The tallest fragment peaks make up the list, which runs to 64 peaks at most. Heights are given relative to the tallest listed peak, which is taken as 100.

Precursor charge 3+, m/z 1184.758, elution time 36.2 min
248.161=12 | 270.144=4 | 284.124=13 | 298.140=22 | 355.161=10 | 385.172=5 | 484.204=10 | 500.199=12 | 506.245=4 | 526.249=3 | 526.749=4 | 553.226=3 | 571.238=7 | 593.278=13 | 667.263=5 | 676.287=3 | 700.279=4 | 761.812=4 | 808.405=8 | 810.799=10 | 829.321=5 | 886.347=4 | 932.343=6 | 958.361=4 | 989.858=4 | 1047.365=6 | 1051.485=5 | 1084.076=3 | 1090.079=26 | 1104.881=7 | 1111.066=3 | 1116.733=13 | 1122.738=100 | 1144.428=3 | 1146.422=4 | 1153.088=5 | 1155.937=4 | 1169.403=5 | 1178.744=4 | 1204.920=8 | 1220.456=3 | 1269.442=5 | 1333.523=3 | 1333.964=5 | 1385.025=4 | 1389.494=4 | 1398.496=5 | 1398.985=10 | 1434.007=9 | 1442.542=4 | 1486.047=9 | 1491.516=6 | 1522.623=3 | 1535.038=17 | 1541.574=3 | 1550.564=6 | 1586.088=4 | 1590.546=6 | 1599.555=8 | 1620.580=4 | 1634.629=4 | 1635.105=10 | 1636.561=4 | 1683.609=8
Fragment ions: 248.161 -> y2 +TK, 506.245 -> y4 +EE, 593.278 -> y5 +S, 808.405 -> y7 +SK, 1051.485 -> y9 +NE, 526.249 -> y9++, 1333.523 -> y11 +S[Phospho]D, 667.263 -> y11++, 1620.580 -> y14 +GDD, 810.799 -> y14++, 932.343 -> y16++ +NE, 989.858 -> y17++ +D, 1047.365 -> y18++ +D, 1104.881 -> y19++ +D, 1169.403 -> y20++ +E, 1204.920 -> y21++ +A, 1269.442 -> y22++ +E, 1333.964 -> y23++ +E, 1398.496 -> y24++ +E, 1434.007 -> y25++ +A, 1491.516 -> y26++ +D, 1535.038 -> y27++ +S, 1599.555 -> y28++ +E, 1683.609 -> y30++ +PA, 1122.738 -> y30+++, 1146.422 -> y31+++ +A, 284.124 -> b3 +DAP, 355.161 -> b4 +A, 484.204 -> b5 +E, 571.238 -> b6 +S, 886.347 -> b9 +DAE, 1144.428 -> b11 +EE, 1522.623 -> y14-H3PO4, 761.812 -> y14-H3PO4++, 1155.937 -> y21-H3PO4++, 1220.456 -> y22-H3PO4++, 1389.494 -> y24-H2O++, 1385.025 -> y25-H3PO4++, 1442.542 -> y26-H3PO4++, 1486.047 -> y27-H3PO4++, 1550.564 -> y28-H3PO4++, 1590.546 -> y28-H2O++, 1586.088 -> y29-H3PO4++, 553.226 -> b6-H2O, 1178.744 -> parent-H2O+++, 298.140 -> internal PAE, 385.172 -> internal PAES, 500.199 -> internal PAESD, 526.749 -> y9++ 13C
Shortlist:
  DAPAESDAEEEAEDDDNEGDDS[Phospho]DNESKSEETK (prob. 99%)
Modified residues: phosphorylation on S22
Calculated monoisotopic mass: 3551.2500 Da
Intensity explained: 81%
Bond coverage: 23 of 31
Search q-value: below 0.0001
Neutral mass: 3551.252 Da
Stretches of unproven order: N17-E18, G19-D21, S22-D23, N24-E25, S26-K27, T31-K32

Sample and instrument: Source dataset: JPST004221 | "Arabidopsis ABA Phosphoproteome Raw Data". Source organism: Arabidopsis thaliana. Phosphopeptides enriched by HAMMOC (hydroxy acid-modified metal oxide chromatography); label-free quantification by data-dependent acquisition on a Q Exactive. The sample: strain: Col-0; genotype: wild type; material: shoot; treatment: abscisic acid (ABA); dose: 50 µM; time: 90 min; extract: phosphopeptide enrichment (HAMMOC). Digestion protease: trypsin. Instrument used: Q Exactive. Fragmentation used: HCD.